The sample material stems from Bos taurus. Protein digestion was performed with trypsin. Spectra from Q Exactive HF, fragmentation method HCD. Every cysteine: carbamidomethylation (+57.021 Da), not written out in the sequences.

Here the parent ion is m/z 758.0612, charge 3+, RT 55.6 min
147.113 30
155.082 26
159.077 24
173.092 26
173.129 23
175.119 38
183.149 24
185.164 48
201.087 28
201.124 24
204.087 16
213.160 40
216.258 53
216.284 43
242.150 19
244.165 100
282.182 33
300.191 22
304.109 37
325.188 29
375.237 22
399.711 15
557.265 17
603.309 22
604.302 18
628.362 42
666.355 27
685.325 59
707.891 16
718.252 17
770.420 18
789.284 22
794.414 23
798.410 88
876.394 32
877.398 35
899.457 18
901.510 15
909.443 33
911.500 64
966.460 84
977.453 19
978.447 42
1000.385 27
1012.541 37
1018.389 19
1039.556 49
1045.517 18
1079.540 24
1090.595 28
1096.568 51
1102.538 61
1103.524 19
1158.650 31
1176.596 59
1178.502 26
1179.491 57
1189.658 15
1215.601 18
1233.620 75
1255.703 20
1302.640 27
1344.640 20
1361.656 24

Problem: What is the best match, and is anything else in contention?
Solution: AREAEQLLQGPLGDQYQTVR
Probability correct: 99%

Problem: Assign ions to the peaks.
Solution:
  175.12 y1
  375.24 y3
  666.36 y5
  794.41 y6
  909.44 y7
  966.46 y8
  1079.54 y9
  1176.60 y10
  1233.62 y11
  1361.66 y12
  557.27 b5
  685.33 b6
  798.41 b7
  399.71 b7^2+
  911.50 b8
  1039.56 b9
  1096.57 b10
  1215.60 y11-18
  1344.64 y12-17
  770.42 a7
  325.19 GPLG internal
Likely co-fragmented peptide: LVSIGAEEIVDGNAK (2+), giving y1 147.11, b2 213.16, b3 300.19, y6 603.31, y10 1045.52, y11 1102.54